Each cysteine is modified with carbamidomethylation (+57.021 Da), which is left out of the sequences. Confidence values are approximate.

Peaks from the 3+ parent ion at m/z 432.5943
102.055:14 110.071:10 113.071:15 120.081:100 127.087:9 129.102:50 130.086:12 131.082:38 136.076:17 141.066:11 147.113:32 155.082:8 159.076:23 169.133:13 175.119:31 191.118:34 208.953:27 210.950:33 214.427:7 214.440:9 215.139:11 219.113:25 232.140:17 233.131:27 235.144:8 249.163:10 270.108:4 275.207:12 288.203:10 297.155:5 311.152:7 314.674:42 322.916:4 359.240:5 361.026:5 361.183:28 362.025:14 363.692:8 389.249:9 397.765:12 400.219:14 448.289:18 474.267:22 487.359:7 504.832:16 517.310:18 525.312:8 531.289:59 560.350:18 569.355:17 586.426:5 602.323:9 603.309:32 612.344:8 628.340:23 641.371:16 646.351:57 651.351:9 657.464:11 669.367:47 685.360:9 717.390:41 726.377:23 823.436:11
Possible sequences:
1. GTEITHAVVIKK	0.99
PTMs: none
Monoisotopic mass: 1294.7609 Da
Share of listed intensity explained: 26%
From protein: Eukaryotic translation initiation factor 3 subunit C (Eif3c, Q8R1B4)
Location: 319-330
Protein's organism: Mus musculus
Ions assigned: y1 (147.113), y2 (275.207), y4 (487.359), y5 (586.426), y6 (657.464), y7^2 (397.765), y8^2 (448.289), y9^2 (504.832), y10^2 (569.355), b2 (159.076), y1-H2O (129.102), y1-NH3 (130.086), y7-NH3^2 (389.249), y10-H2O^2 (560.350), b2-H2O (141.066), b3-H2O (270.108), b6-H2O^2 (311.152), a2 (131.082), E immonium (102.055), H immonium (110.071)
Further peaks fit a co-eluting peptide: SARPLSGPGIEGR (3+, m/z 432.91): y1 (175.119), y2 (232.140), y3 (361.183), y4 (474.267), b5 (525.312), y5 (531.289), b6 (612.344), y6 (628.340), b7 (669.367), y7 (685.360), b9 (823.436)

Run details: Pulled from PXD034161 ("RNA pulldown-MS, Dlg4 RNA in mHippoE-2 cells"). The sample originates from Mus musculus. Sample conditions: strain: mHippoE-2; material: hippocampal cell line lysate; extract: RNA pulldown, streptavidin-agarose, biotin elution. Proteins were proteolysed with trypsin. The peptides were measured on Q Exactive HF.